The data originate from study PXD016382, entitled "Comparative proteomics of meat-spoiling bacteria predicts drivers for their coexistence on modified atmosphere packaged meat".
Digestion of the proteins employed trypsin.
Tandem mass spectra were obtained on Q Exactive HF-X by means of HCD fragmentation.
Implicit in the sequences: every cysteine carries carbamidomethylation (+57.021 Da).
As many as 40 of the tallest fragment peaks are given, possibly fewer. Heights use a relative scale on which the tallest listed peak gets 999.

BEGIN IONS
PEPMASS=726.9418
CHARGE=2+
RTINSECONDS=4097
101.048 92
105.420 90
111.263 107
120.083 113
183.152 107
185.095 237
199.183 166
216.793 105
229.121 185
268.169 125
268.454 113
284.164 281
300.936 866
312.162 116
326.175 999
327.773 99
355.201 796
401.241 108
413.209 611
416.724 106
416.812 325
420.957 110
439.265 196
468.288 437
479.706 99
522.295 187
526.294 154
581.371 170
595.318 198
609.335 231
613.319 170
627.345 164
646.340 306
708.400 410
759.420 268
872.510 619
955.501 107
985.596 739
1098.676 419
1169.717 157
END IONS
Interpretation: SPVAIIILD(-h2o)GFGLR (80%)
Peak annotations: 646.340 -> y6 | 759.420 -> y7 +L | 872.510 -> y8 +I | 985.596 -> y9 +I | 1098.676 -> y10 +I | 1169.717 -> y11 +A | 185.095 -> b2 +SP | 284.164 -> b3 +V | 355.201 -> b4 +A | 468.288 -> b5 +I | 581.371 -> b6 +I | 268.169 -> int PVA | 120.083 -> imm F